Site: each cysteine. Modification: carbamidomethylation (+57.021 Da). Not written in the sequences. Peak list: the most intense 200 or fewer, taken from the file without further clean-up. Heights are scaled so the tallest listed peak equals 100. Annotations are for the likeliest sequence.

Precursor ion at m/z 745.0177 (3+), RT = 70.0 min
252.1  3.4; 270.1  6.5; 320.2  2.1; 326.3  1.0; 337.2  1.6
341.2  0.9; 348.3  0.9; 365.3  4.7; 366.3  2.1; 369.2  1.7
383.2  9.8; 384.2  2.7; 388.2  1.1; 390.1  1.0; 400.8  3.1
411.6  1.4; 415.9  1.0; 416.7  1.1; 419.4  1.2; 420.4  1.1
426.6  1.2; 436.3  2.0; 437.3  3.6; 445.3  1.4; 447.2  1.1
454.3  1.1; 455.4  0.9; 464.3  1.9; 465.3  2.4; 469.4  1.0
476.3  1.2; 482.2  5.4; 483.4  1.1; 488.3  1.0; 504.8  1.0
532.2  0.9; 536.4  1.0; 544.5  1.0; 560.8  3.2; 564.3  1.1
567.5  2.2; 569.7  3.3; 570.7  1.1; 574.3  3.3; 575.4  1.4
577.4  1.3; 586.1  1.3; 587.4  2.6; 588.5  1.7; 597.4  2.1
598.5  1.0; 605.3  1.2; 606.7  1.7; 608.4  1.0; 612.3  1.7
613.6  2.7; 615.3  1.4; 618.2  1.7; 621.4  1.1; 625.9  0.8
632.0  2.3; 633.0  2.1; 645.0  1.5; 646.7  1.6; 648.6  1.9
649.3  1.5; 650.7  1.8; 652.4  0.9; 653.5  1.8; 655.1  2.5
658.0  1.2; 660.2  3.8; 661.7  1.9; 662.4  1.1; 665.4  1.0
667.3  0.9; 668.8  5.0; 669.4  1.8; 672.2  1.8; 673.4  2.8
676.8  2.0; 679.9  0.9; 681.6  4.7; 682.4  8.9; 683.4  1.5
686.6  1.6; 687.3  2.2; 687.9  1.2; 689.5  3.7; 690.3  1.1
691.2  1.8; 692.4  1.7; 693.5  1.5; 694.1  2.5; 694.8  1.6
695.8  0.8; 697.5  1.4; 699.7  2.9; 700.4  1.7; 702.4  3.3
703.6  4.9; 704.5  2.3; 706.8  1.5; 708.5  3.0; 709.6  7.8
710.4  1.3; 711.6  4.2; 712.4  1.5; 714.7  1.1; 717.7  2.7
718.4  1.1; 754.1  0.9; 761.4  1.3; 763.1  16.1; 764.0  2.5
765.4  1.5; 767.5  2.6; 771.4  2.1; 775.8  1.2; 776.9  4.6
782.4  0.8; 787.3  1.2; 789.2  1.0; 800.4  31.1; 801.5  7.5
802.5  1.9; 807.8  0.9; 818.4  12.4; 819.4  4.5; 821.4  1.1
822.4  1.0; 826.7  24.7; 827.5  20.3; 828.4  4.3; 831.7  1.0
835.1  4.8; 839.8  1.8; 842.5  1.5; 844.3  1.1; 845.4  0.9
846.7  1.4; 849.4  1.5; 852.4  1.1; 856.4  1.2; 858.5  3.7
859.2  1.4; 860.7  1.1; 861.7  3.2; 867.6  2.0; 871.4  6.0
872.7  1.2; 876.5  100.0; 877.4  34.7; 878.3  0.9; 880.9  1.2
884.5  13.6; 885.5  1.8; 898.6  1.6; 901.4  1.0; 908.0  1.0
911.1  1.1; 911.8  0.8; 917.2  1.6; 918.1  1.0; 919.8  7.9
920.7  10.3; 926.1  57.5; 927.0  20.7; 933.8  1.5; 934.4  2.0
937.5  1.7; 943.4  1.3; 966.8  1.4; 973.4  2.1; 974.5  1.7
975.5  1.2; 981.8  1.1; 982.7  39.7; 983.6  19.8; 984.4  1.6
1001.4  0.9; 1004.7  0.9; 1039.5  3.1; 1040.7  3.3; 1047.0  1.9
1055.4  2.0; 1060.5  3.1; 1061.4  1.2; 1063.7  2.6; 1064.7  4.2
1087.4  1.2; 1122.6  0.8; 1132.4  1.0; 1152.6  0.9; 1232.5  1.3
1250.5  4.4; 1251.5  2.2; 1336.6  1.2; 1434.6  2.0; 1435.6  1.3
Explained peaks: {"252.1": "b2-H2O", "270.1": "b2", "365.3": "b3-H2O", "383.2": "b3", "384.2": "b3 iso1", "465.3": "b4-NH3", "482.2": "b4", "483.4": "b4 iso1", "587.4": "b10 2+", "632.0": "y11 2+", "689.5": "y12 2+", "709.6": "b6", "710.4": "b6 iso1", "763.1": "y13 2+", "826.7": "y14 2+", "858.5": "y7", "876.5": "y15 2+", "926.1": "y16 2+", "973.4": "y8", "982.7": "y17 2+", "1039.5": "y18 2+", "1060.5": "y9", "1061.4": "y9 iso1"}
Rank 1: [Acetyl]-INLVVQFDMASDADSCLHR (low)
Observed mass: 2232.031 Da

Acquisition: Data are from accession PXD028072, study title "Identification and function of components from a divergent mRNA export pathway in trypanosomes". Taxon: Trypanosoma cruzi Dm28c. The sample: strain: Dm28c; treatment: pull-down bait TcSub2. Digestion of the proteins employed trypsin. Tandem mass spectra were obtained on LTQ Orbitrap XL ETD. Low-resolution MS/MS; allow 0.5 m/z on fragment masses.